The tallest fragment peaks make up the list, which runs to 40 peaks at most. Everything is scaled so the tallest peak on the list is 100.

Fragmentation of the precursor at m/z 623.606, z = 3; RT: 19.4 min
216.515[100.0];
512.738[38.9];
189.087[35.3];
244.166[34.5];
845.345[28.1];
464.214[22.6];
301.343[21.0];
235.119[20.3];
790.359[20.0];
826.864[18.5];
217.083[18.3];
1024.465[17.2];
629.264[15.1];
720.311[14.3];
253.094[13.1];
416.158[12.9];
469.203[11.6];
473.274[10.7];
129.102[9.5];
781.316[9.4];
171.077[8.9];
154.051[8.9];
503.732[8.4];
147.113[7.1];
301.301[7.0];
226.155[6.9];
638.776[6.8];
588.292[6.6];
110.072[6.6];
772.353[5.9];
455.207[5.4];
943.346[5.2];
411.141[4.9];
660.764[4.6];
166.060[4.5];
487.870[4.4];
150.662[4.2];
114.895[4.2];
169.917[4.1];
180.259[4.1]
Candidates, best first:
* SEGGVYHDPHSDDGTAPK (confident)
Modifications: none | Cleavages seen: 10 of 17 | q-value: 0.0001 | Protein match: Cyclin-dependent kinase-like 5 (Cdkl5, Q3UTQ8) | Residues: 681-698 | Neutral mass: 1867.796 Da | Residues the ladder does not order: S1-E2, G3-V5, H7-D8, S11-D12, G14-A16
Peaks accounted for: 512.738 -> y10++, 189.087 -> a2+, 244.166 -> y2+, 845.345 -> b8+, 464.214 -> y9++, 235.119 -> internal PH, 790.359 -> y8+, 826.864 -> y16++, 217.083 -> b2+, 1024.465 -> y10+, 720.311 -> y13++, 253.094 -> internal HD, 416.158 -> internal YHD, 473.274 -> y5+, 129.102 -> y1-H2O+, 503.732 -> y10-H2O++, 147.113 -> y1+, 226.155 -> y2-H2O+, 638.776 -> y12++, 588.292 -> y6+, 110.072 -> Imm-H, 772.353 -> y8-H2O+, 455.207 -> y9-H2O++

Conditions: Source species: Mus musculus. Sample conditions: strain: C57BL/10J; extract: SDS lysate, MED FASP LysC and trypsin digest. Enzyme used for proteolysis: trypsin. Fragmentation: HCD; instrument: Q Exactive HF.